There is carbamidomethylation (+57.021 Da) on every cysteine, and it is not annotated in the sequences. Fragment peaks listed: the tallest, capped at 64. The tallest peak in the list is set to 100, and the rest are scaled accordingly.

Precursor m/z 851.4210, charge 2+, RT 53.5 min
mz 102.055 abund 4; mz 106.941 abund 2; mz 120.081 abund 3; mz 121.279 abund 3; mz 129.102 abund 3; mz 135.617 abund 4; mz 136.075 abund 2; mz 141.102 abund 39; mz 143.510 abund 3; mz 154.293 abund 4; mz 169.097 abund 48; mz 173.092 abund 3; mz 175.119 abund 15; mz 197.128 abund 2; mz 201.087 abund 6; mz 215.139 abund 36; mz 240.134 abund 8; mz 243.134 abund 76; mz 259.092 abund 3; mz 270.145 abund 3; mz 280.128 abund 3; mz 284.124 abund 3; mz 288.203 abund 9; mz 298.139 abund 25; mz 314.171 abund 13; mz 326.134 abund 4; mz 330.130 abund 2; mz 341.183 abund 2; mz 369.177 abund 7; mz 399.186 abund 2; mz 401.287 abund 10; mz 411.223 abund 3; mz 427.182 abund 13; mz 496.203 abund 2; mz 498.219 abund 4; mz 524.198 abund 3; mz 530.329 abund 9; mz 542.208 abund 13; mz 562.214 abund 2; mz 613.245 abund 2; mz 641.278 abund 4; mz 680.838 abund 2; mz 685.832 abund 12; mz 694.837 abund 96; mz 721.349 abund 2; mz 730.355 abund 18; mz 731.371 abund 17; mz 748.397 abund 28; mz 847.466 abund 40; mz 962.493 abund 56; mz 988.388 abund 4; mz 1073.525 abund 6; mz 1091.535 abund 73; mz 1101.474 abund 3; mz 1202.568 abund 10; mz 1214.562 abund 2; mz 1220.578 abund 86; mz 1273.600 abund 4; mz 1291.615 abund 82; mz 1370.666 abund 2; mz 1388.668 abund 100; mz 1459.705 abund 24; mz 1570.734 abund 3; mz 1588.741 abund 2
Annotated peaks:
mz,ion
175.119,y1 +R
288.203,y2 +L
401.287,y3 +I
530.329,y4 +E
748.397,y5 +W[Dioxidation]
847.466,y6 +V
962.493,y7 +D
1091.535,y8 +E
1220.578,y9 +E
1291.615,y10 +A
1388.668,y11 +P
694.837,y11++
1459.705,y12 +A
730.355,y12++
1588.741,y13 +E
243.134,b2 +LE
314.171,b3 +A
411.223,b4 +P
731.371,y5-NH3
1073.525,y8-H2O
1202.568,y9-H2O
1273.600,y10-H2O
1370.666,y11-H2O
685.832,y11-H2O++
721.349,y12-H2O++
1570.734,y13-H2O
215.139,a2
141.102,int. AP-CO
169.097,int. AP
173.092,int. EA-CO
201.087,int. EA
240.134,int. APA
259.092,int. EE
280.128,int. EAP-H2O
298.139,int. EAP
330.130,int. AEE
369.177,int. EAPA
427.182,int. PAEE
542.208,int. PAEED
562.214,int. EDVW[Dioxidation]
641.278,int. PAEEDV
102.055,imm(E)
Interpretation: LEAPAEEDVW[Dioxidation]EILR
Confidence: strong, 90%
Next best: none in contention
Mods: dioxidation on W10; Elemental formula: C75H116N18O27; Error: +1.0 ppm; Matched intensity: 94%; Backbone bonds with an ion: 13 of 13; Organism: Homo sapiens; Residues whose order the peaks leave open: none

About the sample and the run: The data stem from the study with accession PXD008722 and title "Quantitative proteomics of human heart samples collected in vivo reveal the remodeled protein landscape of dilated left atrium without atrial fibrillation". Sample from Homo sapiens. Sample details: material: right atrium biopsy; clinical group: mitral valve regurgitation; fraction: 6. Enzyme: trypsin. Recorded with HCD fragmentation (instrument: Q Exactive).